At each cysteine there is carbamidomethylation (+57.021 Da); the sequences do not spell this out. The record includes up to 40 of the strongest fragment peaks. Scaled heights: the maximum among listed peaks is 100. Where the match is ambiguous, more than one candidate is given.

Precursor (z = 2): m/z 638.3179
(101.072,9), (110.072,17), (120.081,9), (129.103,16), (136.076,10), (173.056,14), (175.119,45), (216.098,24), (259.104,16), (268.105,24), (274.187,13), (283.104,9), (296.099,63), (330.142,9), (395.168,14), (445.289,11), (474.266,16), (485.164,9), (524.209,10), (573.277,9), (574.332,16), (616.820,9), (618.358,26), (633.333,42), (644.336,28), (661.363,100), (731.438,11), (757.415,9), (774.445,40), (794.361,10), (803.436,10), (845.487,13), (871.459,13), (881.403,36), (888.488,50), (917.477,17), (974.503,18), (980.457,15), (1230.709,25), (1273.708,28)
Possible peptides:
#1 GDSQNLSEK[+43.0058]VR | 90%
Chemical formula: C50H86N18O21
Monoisotopic mass: 1274.6215 Da
Intensity explained: 45%
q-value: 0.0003
Organism: Enterobacter cloacae
Neutral mass: 1274.621 Da
Peak identities: 175.119: y1, 274.187: y2, 445.289: y3, 574.332: y4, 661.363: y5, 774.445: y6, 888.488: y7, 173.056: b2, 644.336: y5-17, 757.415: y6-17, 871.459: y7-17, 485.164: b5-17, 216.098: internal-SQ, 330.142: internal-SQN, 101.072: imm(Q)

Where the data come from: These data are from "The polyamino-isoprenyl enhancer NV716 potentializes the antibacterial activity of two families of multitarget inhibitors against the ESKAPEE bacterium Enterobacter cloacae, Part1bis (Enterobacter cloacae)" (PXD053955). This sample is of Enterobacter cloacae origin. Conditions of this sample: strain: ATCC 23355; material: cell lysate; extract: streptavidin enrichment of click-labelled proteins. Proteins were proteolysed with trypsin. MS used: Q Exactive Plus. Fragment peaks have been charge-reduced to 1+ wherever their charge could be determined.